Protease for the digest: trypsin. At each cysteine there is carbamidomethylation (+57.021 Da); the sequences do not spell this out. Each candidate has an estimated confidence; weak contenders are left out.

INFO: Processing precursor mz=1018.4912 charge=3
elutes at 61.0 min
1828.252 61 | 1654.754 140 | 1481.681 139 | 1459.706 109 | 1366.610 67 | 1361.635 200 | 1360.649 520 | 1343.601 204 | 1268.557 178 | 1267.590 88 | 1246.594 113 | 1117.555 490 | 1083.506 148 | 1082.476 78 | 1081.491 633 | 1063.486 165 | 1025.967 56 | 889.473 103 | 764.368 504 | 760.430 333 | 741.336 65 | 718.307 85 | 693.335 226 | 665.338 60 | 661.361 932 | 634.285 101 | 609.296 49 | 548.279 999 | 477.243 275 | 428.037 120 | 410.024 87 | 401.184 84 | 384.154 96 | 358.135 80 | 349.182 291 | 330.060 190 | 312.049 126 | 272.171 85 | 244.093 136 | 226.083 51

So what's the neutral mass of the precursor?
It comes to 3052.452 Da, via (m/z − 1.00728) × 3.

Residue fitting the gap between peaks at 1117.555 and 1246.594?
The step is 129.039; glutamate (E) has residue mass 129.043 and matches it.

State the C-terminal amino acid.
R (arginine).

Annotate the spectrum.
y3 +SSR 349.182, y4 +Q 477.243, y5 +A 548.279, y6 +I 661.361, y7 +V 760.430, y8 +E 889.473, y10 +NN 1117.555, y11 +E 1246.594, y12 +N 1360.649, y13 +V 1459.706, b6 693.335, b7 +A 764.368, b10 +STE 1081.491, b11 +W 1267.590, b11(2+) 634.285, b13 +VD 1481.681, b13(2+) 741.336, b18(2+) 1025.967, y12-NH3 1343.601, b10-H2O 1063.486, a6 665.338, internal-NE-H2O 226.083, internal-NE 244.093, internal-NEN 358.135, internal-WVD 401.184

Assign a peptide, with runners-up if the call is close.
AEQNHLASTEWVDIVNENNEVIAQSSR
ID confidence: 0.99

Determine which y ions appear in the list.
y3, y4, y5, y6, y7, y8, y10, y11, y12 and y13.

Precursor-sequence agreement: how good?
Compared with the calculated m/z (1018.4901), the error amounts to +1.0 ppm.

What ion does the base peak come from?
Peak m/z 548.279 -> y5: the last 5 residues (AQSSR), charge 1+.